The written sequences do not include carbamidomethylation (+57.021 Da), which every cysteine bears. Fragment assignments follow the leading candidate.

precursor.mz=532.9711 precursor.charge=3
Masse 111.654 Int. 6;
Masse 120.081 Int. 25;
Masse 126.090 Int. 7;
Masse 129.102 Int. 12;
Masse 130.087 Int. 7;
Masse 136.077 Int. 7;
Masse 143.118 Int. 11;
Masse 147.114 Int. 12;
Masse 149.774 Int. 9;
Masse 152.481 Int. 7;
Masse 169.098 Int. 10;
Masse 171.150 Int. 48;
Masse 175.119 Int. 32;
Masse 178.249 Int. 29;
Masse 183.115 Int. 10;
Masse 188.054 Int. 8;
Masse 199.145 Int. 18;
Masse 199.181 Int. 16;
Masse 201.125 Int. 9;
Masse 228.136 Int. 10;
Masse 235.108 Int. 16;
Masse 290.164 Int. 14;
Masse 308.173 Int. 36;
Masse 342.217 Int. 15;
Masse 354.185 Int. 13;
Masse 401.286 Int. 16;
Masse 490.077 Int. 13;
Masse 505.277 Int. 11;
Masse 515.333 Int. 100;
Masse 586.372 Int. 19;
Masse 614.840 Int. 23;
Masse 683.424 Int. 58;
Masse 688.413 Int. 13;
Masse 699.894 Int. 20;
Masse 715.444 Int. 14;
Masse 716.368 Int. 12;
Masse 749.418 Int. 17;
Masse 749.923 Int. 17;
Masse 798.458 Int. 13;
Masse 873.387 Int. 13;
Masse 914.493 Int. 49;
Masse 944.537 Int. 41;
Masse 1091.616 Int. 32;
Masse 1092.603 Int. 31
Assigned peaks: 175.12: y1 +R; 401.29: y3 +LI; 515.33: y4 +N; 586.37: y5 +A; 683.42: y6 +P; 342.22: y6++; 944.54: y8 +FN; 1091.62: y9 +F; 614.84: y10++ +H; 699.89: y12++ +GI; 749.42: y13++ +V; 199.15: b2 +VV; 914.49: b8; 171.15: a2; 169.10: int(PA); 228.14: int(NL); 308.17: int(GIH); 120.08: Imm-F; 749.92: y13++ iso1
Ranked matches:
  VVGIHFFNPANLIR [0.99]
Chemical formula: C76H117N21O17; Calculated mass: 1595.8936 Da; Precursor error: -1.4 ppm; Intensity explained: 65%; Bonds covered: 10 of 13; Source protein: Enoyl-CoA Hydratase (ech-8, O17761); Location: 172-185; Species: Caenorhabditis elegans; Measured neutral mass: 1595.891 Da; Order not fixed by the main ion series: G3-I4, F7-N8

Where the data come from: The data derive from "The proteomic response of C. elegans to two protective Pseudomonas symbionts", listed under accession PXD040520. The sample under study is from Caenorhabditis elegans. Sample details: material: whole body; genotype: wild type; treatment: Pseudomonas lurida MYb11; time: 12 h post L4 (young adult); medium: peptone-free medium plates. Digestion: trypsin. The mass spectrometer used was Orbitrap Fusion Lumos, with HCD as the fragmentation method.